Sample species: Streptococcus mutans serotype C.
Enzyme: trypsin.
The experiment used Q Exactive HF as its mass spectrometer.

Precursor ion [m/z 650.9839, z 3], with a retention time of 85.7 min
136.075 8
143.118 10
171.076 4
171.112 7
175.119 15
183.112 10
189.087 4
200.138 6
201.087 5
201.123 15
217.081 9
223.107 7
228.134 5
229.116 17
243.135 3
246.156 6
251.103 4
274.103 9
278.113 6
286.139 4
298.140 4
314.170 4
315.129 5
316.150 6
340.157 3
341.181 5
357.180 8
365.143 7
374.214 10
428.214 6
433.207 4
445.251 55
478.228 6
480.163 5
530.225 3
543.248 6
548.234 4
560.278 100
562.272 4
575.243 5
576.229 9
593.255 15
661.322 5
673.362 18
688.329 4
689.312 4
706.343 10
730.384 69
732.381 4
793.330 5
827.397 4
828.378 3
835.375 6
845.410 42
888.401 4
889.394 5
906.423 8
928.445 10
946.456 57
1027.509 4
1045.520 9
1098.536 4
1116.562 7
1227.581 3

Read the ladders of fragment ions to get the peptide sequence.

Precursor m/z 650.9839 at 3+ works out to 1949.930 Da neutral mass.

y ladder as read from the C-terminus, with water plus a proton (19.018) as the base:
y1 175.119: +156.101 = R
y2 246.156: +71.037 = A
y3 374.214: +128.058 = Q
y4 445.251: +71.037 = A
y5 560.278: +115.027 = D
y6 673.362: +113.084 = L/I
y7 730.384: +57.022 = G
y8 845.410: +115.026 = D
y9 946.456: +101.046 = T
y10 1045.520: +99.064 = V
y11 1116.562: +71.042 = A
Intact peptide (MH+) less the final y ion: 834.38 = residues left unassigned

b series, reading in from the N-terminus, initial value a proton (1.007):
b2 229.116: +228.109 = a gap consistent with D + L/I, or E + V, or M + P
b3 316.150: +87.034 = S
b5 593.255: +277.105 = a gap consistent with N + Y
b6 706.343: +113.088 = L/I
b7 835.375: +129.032 = E
b8 906.423: +71.048 = A

Combined: [228.109 Da]S[277.105 Da]LEAVTDGLDAQAR. These steps give only the mass of each gap. Each L may be isoleucine.

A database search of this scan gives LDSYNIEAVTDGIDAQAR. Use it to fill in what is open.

228.109 Da is LD, whose residues add up to 228.111.
277.105 Da is YN, whose residues add up to 277.106.
Calculated mass 1949.933 Da; observed 1949.930 Da.

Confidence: near certain
Fragment annotation: 136.075: imm Y, 143.118: internal AV-CO, 171.112: internal AV, 175.119: y1, 189.087: internal TD-CO, 200.138: internal NI-CO, 201.087: internal EA, 201.123: a2, 217.081: internal TD, 223.107: internal SY-CO, 228.134: internal NI, 229.116: b2, 243.135: internal IE, 246.156: y2, 251.103: internal SY, 274.103: internal TDG, 278.113: internal YN, 286.139: internal DGI, 298.140: b3-H2O, 314.170: internal IEA, 315.129: internal DAQ, 316.150: b3, 357.180: y7-NH3^2, 365.143: internal SYN, 374.214: y3, 428.214: internal NIEA, 445.251: y4, 478.228: internal SYNI, 543.248: y5-NH3, 560.278: y5, 575.243: b5-H2O, 576.229: b5-NH3, 593.255: b5, 673.362: y6, 688.329: b6-H2O, 689.312: b6-NH3, 706.343: b6, 730.384: y7, 827.397: y8-H2O, 828.378: y8-NH3, 835.375: b7, 845.410: y8, 888.401: b8-H2O, 889.394: b8-NH3, 906.423: b8, 928.445: y9-H2O, 946.456: y9, 1027.509: y10-H2O, 1045.520: y10, 1116.562: y11